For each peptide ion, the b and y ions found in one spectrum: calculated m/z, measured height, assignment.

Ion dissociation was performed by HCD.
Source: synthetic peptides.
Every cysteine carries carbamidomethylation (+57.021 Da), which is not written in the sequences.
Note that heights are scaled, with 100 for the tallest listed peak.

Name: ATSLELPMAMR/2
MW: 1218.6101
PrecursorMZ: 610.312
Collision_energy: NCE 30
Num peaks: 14
173.092 10 b_2
175.119 5 y_1
260.124 3 b_3
303.149 3 y_5++
306.159 1 y_2
359.691 2 y_6++
377.197 3 y_3
502.251 5 b_5
508.237 3 y_4
605.290 100 y_5
718.374 46 y_6
847.416 53 y_7
960.501 14 y_8
1047.533 29 y_9

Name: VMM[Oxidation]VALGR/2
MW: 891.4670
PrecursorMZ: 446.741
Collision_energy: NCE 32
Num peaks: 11
175.119 14 y_1
231.116 23 b_2
232.140 14 y_2
331.686 9 y_6++
345.224 18 y_3
378.152 23 b_3
397.207 14 y_7++
416.262 71 y_4
515.330 100 y_5
662.365 65 y_6
793.406 12 y_7

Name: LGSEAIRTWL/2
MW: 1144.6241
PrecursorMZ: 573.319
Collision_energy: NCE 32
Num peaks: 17
132.102 11 y_1
171.113 32 b_2
258.145 11 b_3
318.181 6 y_2
387.187 2 b_4
419.229 2 y_3
458.225 4 b_5
507.772 6 b_9++
575.330 40 y_4
688.414 47 y_5
727.410 9 b_7
759.451 94 y_6
828.457 15 b_8
888.494 34 y_7
975.526 55 y_8
1014.537 17 b_9
1032.547 100 y_9

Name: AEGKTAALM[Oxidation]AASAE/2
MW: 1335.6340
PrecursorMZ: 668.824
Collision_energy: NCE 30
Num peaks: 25
148.060 47 y_1
201.087 29 b_2
219.098 48 y_2
306.130 26 y_3
315.166 3 b_7++
371.708 8 b_8++
377.167 10 y_4
386.203 5 b_4
445.226 100 b_9++
448.204 9 y_5
480.745 73 b_10++
487.251 6 b_5
516.263 19 b_11++
540.274 3 y_11++
558.288 12 b_6
559.779 17 b_12++
595.239 6 y_6
629.325 18 b_7
708.323 3 y_7
742.409 32 b_8
889.445 23 b_9
960.482 17 b_10
1031.519 21 b_11
1118.551 10 b_12
1136.562 7 y_12

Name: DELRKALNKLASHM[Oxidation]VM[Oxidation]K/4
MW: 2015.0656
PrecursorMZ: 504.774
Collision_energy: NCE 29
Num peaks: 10
147.113 75 y_1
245.077 25 b_2
474.736 25 y_8++
492.948 100 b_13+++
534.812 50 b_9++
540.252 50 y_4
541.959 50 b_14+++
591.339 75 y_15+++
623.994 50 b_16+++
642.357 25 b_5

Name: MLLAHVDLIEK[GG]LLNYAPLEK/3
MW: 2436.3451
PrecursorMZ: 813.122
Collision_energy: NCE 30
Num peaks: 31
147.113 13 y_1
245.132 22 b_2
276.155 11 y_2
358.216 15 b_3
389.239 5 y_3
429.253 5 b_4
486.292 100 y_4
557.329 43 y_5
566.312 11 b_5
651.874 15 y_10++
665.380 19 b_6
689.382 15 b_11++
716.396 5 y_11++
720.393 35 y_6
745.924 17 b_12++
780.407 29 b_7
802.466 7 b_13++
834.436 80 y_7
886.993 6 y_14++
893.491 49 b_8
947.520 87 y_8
976.537 9 b_16++
1005.057 15 y_16++
1006.575 58 b_9
1040.575 11 y_17++
1060.604 38 y_9
1097.118 8 y_18++
1135.618 41 b_10
1153.660 11 y_19++
1302.742 5 y_10
1431.784 5 y_11